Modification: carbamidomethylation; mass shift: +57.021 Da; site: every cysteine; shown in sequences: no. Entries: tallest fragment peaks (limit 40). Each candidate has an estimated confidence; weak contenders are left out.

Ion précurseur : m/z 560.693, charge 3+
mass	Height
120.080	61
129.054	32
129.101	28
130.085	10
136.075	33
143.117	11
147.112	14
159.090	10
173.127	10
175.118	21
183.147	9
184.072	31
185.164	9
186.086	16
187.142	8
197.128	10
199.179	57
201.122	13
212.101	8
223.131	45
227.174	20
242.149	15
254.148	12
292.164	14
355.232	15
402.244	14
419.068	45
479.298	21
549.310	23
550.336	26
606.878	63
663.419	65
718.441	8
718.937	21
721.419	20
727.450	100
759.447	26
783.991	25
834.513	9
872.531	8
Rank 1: LLQLLARLPLFGLGR
ID confidence: firm
Modified residues: none
Molecular formula: C80H138N22O17
Monoisotopic mass: 1679.0610 Da
Bonds covered: 10 of 14
Source protein: Small ribosomal subunit protein mS34 (Mrps34, Q9JIK9)
Position in protein: 64-78
Species: Mus musculus
Order not fixed by the main ion series: A6-R7, P9-L10, G12-G14
Peak assignments:
175.118: y1
402.244: y4
549.310: y5
759.447: y7
872.531: y8
550.336: y10(2+)
606.878: y11(2+)
663.419: y12(2+)
727.450: y13(2+)
783.991: y14(2+)
227.174: b2
355.232: b3
718.937: y13-NH3(2+)
199.179: a2
242.149: LQ internal
120.080: immonium F

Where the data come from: The biological source of the sample is Mus musculus. The sample: genotype: wild type. Proteins were cut into peptides with trypsin. Instrument and fragmentation method: Q Exactive Plus, HCD.